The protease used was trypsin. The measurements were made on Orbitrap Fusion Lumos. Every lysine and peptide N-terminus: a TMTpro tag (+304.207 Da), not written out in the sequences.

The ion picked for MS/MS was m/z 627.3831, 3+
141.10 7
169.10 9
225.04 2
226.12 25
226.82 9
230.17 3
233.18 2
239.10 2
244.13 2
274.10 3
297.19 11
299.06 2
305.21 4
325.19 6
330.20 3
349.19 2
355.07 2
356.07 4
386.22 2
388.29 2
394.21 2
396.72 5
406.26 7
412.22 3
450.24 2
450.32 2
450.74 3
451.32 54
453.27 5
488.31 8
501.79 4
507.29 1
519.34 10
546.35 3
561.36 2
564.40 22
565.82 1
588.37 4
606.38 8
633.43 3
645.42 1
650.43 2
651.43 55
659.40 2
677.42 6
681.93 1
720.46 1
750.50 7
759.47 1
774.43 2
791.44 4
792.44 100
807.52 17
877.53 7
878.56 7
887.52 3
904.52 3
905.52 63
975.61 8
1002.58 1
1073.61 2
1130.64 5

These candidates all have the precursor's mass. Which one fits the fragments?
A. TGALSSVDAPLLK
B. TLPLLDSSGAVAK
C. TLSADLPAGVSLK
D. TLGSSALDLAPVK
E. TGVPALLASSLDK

(C)

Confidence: 99%
Peak annotations:
* 451.32 = y1+
* 564.40 = y2+
* 651.43 = y3+
* 750.50 = y4+
* 807.52 = y5+
* 878.56 = y6+
* 975.61 = y7+
* 488.31 = y7++
* 406.26 = b1+
* 519.34 = b2+
* 606.38 = b3+
* 677.42 = b4+
* 792.44 = b5+
* 905.52 = b6+
* 1002.58 = b7+
* 1073.61 = b8+
* 1130.64 = b9+
* 633.43 = y3-H2O+
* 588.37 = b3-H2O+
* 659.40 = b4-H2O+
* 774.43 = b5-H2O+
* 887.52 = b6-H2O+
* 877.53 = a6+
* 141.10 = int PA-CO
* 169.10 = int PA
* 226.12 = int PAG
* 244.13 = int GVS
* 274.10 = int SAD
* 325.19 = int PAGV
* 412.22 = int PAGVS
* 305.21 = cleaved tag